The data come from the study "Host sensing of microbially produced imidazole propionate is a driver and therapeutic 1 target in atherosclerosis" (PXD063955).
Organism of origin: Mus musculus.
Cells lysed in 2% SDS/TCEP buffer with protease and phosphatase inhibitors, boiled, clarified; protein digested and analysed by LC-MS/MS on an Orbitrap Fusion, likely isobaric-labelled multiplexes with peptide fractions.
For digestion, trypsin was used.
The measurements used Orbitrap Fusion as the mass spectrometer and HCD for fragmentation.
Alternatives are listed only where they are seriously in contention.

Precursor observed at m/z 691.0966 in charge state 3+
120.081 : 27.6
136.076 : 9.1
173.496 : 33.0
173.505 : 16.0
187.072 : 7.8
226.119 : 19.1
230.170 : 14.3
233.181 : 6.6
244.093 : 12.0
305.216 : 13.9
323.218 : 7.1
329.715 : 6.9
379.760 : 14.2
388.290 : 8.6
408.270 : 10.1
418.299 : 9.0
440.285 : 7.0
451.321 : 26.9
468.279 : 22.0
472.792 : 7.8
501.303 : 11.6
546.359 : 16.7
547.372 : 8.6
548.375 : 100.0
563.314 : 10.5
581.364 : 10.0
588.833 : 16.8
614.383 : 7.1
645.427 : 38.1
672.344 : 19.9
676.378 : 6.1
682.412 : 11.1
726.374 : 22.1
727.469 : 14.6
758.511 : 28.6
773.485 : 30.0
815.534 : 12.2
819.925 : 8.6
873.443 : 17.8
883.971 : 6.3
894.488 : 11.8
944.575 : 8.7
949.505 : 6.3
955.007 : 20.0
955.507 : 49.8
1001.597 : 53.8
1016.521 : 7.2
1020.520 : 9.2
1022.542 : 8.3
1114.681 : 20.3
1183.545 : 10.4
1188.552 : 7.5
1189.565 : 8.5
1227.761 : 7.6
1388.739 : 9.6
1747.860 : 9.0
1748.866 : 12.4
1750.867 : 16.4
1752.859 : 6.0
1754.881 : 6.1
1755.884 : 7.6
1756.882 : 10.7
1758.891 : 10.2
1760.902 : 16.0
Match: (tmtpro)-LARQAQSK(tmtpro)EK(tmtpro)
ID confidence: 90%
Other possibilities: none
Precursor error: -2.5 ppm; Matched intensity: 7%; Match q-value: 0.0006; Observed mass: 2070.268 Da; Stretches of unproven order: A2-R3, Q4-A5, Q6-E9
Annotation: 451.32 (y1), 1227.76 (y5), 614.38 (y5++), 418.30 (b1), 323.22 (b3++), 305.22 (whole tag)